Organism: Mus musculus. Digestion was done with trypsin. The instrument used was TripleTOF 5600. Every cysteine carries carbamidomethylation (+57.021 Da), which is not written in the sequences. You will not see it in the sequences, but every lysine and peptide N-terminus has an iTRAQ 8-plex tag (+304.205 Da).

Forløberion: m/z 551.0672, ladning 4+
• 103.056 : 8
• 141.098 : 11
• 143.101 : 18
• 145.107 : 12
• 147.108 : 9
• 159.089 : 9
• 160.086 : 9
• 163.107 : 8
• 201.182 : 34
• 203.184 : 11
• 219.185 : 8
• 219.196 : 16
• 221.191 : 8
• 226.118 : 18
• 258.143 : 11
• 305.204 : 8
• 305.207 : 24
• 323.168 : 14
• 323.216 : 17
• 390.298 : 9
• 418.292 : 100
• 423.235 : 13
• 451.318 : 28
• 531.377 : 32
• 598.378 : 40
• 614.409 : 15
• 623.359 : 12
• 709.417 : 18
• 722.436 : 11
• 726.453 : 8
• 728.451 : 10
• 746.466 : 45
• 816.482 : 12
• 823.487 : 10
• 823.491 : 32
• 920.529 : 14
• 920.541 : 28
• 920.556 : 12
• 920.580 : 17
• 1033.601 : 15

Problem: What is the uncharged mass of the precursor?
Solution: 2200.240 Da; that is (m/z − 1.00728) times 4.

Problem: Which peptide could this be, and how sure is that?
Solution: ILTNFTGVMPPQFK
Probability correct: 0.99
Not ruled out: -

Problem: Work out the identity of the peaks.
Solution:
418.292,b1
746.466,b4
598.378,y2
531.377,b2
823.491,y4
451.318,y1
226.118,int. PQ
709.417,y3-NH3
1033.601,b7-H2O
614.409,b3-H2O
323.168,int. PPQ
920.556,y5
258.143,int. TGV
728.451,b4-H2O
390.298,a1
726.453,y3

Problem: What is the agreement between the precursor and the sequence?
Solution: Calculated m/z 551.0708 implies an error of -6.5 ppm.

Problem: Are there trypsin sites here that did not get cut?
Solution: None present.